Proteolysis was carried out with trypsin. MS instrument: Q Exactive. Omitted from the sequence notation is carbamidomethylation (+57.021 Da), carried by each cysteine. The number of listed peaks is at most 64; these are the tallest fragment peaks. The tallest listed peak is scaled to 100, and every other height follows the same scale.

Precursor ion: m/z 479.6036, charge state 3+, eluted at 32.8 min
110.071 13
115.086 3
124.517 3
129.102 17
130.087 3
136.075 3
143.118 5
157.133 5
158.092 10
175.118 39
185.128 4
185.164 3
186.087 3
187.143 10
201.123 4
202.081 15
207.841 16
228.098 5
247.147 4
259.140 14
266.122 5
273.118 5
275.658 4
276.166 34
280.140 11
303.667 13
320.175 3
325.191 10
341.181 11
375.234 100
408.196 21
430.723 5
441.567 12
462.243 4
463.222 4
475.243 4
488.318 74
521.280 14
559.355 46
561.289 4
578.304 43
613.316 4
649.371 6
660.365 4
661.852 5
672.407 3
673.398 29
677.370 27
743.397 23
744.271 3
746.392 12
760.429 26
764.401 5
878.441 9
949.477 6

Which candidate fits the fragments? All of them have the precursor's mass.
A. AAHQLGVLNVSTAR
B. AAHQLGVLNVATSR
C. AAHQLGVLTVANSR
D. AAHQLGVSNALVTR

Best fit: D
Matched ions (b and y): 7 for A, 7 for B, 7 for C and 16 for D.

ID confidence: high
Fragment annotation: immonium H = 110.07; a2 = 115.09; AL-CO internal = 157.13; y1-NH3 = 158.09; y1 = 175.12; AL internal = 185.13; NA internal = 186.09; VT internal = 201.12; SN internal = 202.08; y2-NH3 = 259.14; HQ internal = 266.12; SNA internal = 273.12; y2 = 276.17; b3 = 280.14; y3 = 375.23; b4 = 408.20; b9-H2O++ = 430.72; b10++ = 475.24; y4 = 488.32; b5 = 521.28; y5 = 559.36; b6 = 578.30; a7 = 649.37; y6 = 673.40; b7 = 677.37; y7-NH3 = 743.40; b8-H2O = 746.39; y7 = 760.43; b8 = 764.40; b9 = 878.44; b10 = 949.48